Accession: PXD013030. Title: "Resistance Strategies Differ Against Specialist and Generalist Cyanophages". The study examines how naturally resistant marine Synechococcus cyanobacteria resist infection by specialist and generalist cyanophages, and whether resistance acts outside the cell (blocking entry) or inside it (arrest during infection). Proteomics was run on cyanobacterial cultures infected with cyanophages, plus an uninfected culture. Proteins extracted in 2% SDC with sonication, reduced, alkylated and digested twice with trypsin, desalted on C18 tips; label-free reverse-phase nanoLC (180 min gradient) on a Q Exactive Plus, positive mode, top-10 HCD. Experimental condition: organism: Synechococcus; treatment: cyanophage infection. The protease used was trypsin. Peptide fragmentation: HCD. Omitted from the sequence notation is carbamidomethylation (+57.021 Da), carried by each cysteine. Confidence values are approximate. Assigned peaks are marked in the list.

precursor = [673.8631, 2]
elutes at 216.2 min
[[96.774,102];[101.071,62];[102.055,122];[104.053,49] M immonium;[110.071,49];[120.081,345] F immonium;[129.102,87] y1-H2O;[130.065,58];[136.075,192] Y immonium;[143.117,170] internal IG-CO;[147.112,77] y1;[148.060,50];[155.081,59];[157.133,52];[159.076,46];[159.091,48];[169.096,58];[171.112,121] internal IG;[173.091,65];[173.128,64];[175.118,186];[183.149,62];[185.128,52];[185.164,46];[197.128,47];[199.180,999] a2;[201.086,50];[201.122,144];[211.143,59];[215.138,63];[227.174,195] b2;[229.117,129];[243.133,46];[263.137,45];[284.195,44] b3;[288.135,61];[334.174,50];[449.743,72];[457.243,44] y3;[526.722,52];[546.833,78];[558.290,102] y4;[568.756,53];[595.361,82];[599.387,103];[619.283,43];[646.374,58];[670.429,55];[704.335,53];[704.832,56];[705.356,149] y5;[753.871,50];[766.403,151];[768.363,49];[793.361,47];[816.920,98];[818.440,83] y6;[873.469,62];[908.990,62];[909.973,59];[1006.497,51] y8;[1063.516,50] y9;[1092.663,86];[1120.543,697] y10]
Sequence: LIGGGMIFTFYK - 0.70; IIGGGMIFTFYK - 0.25
The I/L forms fit the peaks equally well.
Measured neutral mass: 1345.712 Da